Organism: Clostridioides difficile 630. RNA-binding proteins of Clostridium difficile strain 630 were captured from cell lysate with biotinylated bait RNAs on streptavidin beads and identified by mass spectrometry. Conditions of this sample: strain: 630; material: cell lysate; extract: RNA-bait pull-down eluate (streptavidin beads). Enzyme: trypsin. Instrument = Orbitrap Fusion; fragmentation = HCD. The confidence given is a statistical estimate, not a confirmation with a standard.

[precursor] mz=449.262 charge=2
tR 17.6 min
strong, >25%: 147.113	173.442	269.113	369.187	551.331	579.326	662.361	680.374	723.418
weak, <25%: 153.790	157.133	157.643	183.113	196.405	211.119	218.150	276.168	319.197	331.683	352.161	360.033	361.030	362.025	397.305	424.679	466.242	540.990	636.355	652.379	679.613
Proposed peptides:
#1 [Delta:H(2)C(2)]-ARDPITAK, probability 85%
Modified residues: an acetaldehyde adduct on the N-terminus | Matched intensity: 51% | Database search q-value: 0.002 | Source protein: Ribose-phosphate pyrophosphokinase (prs, Q181B3) | Location: 107-114 | Protein's organism: Clostridioides difficile | Observed mass: 896.509 Da | Order not fixed by the main ion series: A1-D3
Annotation: y1 (147.113), y2 (218.150), y3 (319.197), b6-H2O++ (331.683), b3-NH3 (352.161), b3 (369.187), b4 (466.242), a5 (551.331), b5 (579.326), a6 (652.379), b6-H2O (662.361), b6 (680.374)